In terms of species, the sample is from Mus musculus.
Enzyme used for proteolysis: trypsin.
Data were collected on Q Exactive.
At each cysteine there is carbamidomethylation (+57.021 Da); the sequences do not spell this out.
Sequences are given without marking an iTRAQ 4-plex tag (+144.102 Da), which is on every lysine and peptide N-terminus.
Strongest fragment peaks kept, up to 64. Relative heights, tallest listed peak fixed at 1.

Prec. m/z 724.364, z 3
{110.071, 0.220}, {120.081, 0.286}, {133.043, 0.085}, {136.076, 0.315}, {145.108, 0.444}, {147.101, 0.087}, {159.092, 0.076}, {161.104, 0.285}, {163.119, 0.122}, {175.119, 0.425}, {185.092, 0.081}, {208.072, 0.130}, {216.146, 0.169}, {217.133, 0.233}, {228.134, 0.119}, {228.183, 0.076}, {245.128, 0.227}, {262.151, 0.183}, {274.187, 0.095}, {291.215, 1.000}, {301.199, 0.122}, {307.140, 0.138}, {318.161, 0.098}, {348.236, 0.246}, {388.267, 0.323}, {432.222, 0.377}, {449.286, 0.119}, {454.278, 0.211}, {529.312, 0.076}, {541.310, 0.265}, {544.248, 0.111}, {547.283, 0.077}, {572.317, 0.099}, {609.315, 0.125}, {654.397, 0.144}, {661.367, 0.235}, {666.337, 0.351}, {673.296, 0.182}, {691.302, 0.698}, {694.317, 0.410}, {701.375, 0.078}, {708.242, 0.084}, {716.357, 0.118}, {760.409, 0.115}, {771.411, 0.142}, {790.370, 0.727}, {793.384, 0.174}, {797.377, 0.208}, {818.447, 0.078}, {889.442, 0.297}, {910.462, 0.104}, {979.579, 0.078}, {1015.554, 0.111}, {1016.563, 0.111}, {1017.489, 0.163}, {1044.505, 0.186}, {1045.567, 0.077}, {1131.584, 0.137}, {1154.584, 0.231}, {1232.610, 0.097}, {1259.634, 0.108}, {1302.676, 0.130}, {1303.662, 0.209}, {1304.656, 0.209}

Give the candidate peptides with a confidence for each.
ENSSEVVQPFLMGCGTK, probability 0.99

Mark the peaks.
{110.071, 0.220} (?), {120.081, 0.286} (immonium F), {133.043, 0.085} (immonium C(cam)), {136.076, 0.315} (?), {145.108, 0.444} (cleaved tag), {147.101, 0.087} (?), {159.092, 0.076} (?), {161.104, 0.285} (?), {163.119, 0.122} (?), {175.119, 0.425} (?), {185.092, 0.081} (?), {208.072, 0.130} (?), {216.146, 0.169} (?), {217.133, 0.233} (?), {228.134, 0.119} (?), {228.183, 0.076} (?), {245.128, 0.227} (?), {262.151, 0.183} (?), {274.187, 0.095} (y1-NH3), {291.215, 1.000} (y1), {301.199, 0.122} (?), {307.140, 0.138} (?), {318.161, 0.098} (?), {348.236, 0.246} (?), {388.267, 0.323} (?), {432.222, 0.377} (?), {449.286, 0.119} (y3), {454.278, 0.211} (?), {529.312, 0.076} (?), {541.310, 0.265} (?), {544.248, 0.111} (b4-H2O), {547.283, 0.077} (?), {572.317, 0.099} (?), {609.315, 0.125} (y4), {654.397, 0.144} (?), {661.367, 0.235} (?), {666.337, 0.351} (y5), {673.296, 0.182} (b5-H2O), {691.302, 0.698} (b5), {694.317, 0.410} (?), {701.375, 0.078} (?), {708.242, 0.084} (?), {716.357, 0.118} (?), {760.409, 0.115} (?), {771.411, 0.142} (?), {790.370, 0.727} (b6), {793.384, 0.174} (?), {797.377, 0.208} (y6), {818.447, 0.078} (?), {889.442, 0.297} (b7), {910.462, 0.104} (y7), {979.579, 0.078} (?), {1015.554, 0.111} (?), {1016.563, 0.111} (?), {1017.489, 0.163} (b8), {1044.505, 0.186} (?), {1045.567, 0.077} (?), {1131.584, 0.137} (?), {1154.584, 0.231} (y9), {1232.610, 0.097} (?), {1259.634, 0.108} (?), {1302.676, 0.130} (?), {1303.662, 0.209} (?), {1304.656, 0.209} (?)

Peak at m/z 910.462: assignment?
The identity of the m/z 910.462 peak is y7: the last 7 residues (LMGCGTK), charge 1+.

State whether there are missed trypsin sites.
There are none.

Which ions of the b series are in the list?
b5, b6, b7 and b8.

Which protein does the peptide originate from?
Protein MON2 homolog (Mon2, Q80TL7), residues 62 to 78.